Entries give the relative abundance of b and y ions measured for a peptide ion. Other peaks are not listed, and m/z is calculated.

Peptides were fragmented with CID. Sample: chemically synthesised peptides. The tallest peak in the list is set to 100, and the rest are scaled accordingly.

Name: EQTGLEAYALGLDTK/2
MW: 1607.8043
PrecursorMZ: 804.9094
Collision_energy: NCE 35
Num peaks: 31
248.160 9 y2
258.108 2 b2
359.156 2 b3
359.211 2 y7++
363.187 20 y3
416.178 1 b4
440.742 1 y8++
476.261 12 y9++
476.271 12 y4
529.262 11 b5
533.293 86 y5
597.324 1 y11++
646.377 50 y6
658.304 10 b6
676.359 11 y13++
717.414 71 y7
729.341 9 b7
740.388 3 y14++
880.477 62 y8
892.405 8 b8
951.515 79 y9
963.442 14 b9
1076.526 22 b10
1080.557 100 y10
1133.547 8 b11
1193.641 11 y11
1246.631 14 b12
1250.663 22 y12
1351.710 28 y13
1361.658 5 b13
1462.706 2 b14

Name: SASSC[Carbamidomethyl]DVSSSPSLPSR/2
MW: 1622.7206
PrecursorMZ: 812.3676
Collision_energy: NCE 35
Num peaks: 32
246.108 1 b3
262.151 1 y2
333.140 1 b4
359.204 88 y3
459.238 1 y9++
472.288 9 y4
493.171 1 b5
508.772 1 y10++
559.320 4 y5
566.286 1 y11++
608.198 6 b6
646.301 1 y12++
656.373 100 y6
707.266 18 b7
733.333 7 y14++
743.405 36 y7
768.852 1 y15++
794.299 36 b8
830.437 23 y8
881.331 10 b9
917.469 64 y9
968.363 22 b10
1016.537 9 y10
1065.415 2 b11
1131.564 10 y11
1152.447 3 b12
1265.531 64 b13
1291.595 5 y12
1362.584 1 b14
1378.627 1 y13
1449.616 1 b15
1465.659 1 y14

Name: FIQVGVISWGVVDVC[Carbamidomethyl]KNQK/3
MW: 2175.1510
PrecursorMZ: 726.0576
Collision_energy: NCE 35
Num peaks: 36
259.158 1 y4++
261.160 7 b2
275.171 1 y2
339.174 3 y5++
389.214 19 y3
389.218 19 b3
446.221 1 y7++
488.287 9 b4
517.309 1 y4
545.290 4 y9++
545.308 4 b5
573.800 2 y10++
644.377 7 b6
666.840 9 y11++
677.340 6 y5
710.356 14 y12++
757.461 3 b7
766.898 31 y13++
776.408 1 y6
816.432 15 y14++
844.943 100 y15++
891.435 2 y7
894.477 61 y16++
894.479 61 b16++
951.501 7 b17++
958.507 96 y17++
990.504 2 y8
1015.049 2 y18++
1015.530 3 b18++
1030.572 1 b9
1087.594 1 b10
1089.572 1 y9
1146.594 1 y10
1186.662 1 b11
1285.730 1 b12
1332.673 1 y11

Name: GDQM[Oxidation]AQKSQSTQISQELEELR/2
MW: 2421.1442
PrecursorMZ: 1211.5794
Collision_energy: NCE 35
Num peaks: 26
417.246 7 y3
448.150 3 b4
519.187 5 b5
546.288 7 y4
647.245 4 b6
659.372 14 y5
673.352 1 y11++
775.340 3 b7
788.415 8 y6
817.876 1 b15++
862.372 5 b8
888.460 7 y15++
916.473 9 y7
952.490 8 y16++
988.008 14 y17++
990.431 9 b9
1003.460 72 b18++
1003.505 72 y8
1061.526 6 y18++
1067.981 1 b19++
1077.463 3 b10
1116.589 100 y9
1124.524 2 b20++
1125.555 74 y19++
1178.511 6 b11
1183.069 6 y20++

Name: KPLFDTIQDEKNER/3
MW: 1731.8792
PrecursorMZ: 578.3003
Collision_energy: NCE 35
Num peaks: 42
170.123 1 b3++
175.119 3 y1
226.155 3 b2
273.653 4 y4++
301.171 1 b5++
304.162 5 y2
338.175 11 y5++
339.239 2 b3
351.695 1 b6++
395.688 4 y6++
408.237 1 b7++
418.204 12 y3
459.717 7 y7++
472.266 1 b8++
486.307 2 b4
516.259 3 y8++
529.779 3 b9++
546.299 11 y4
566.783 46 y9++
594.301 1 b10++
601.334 6 b5
624.297 8 y10++
658.348 2 b11++
675.342 9 y5
697.831 57 y11++
702.382 7 b6
715.370 1 b12++
754.373 48 y12++
779.891 10 b13++
790.369 16 y6
802.899 100 y13++
815.466 9 b7
918.428 10 y7
943.525 2 b8
1031.512 2 y8
1058.552 7 b9
1132.559 2 y9
1187.594 3 b10
1247.586 1 y10
1315.689 1 b11
1394.655 1 y11
1507.739 1 y12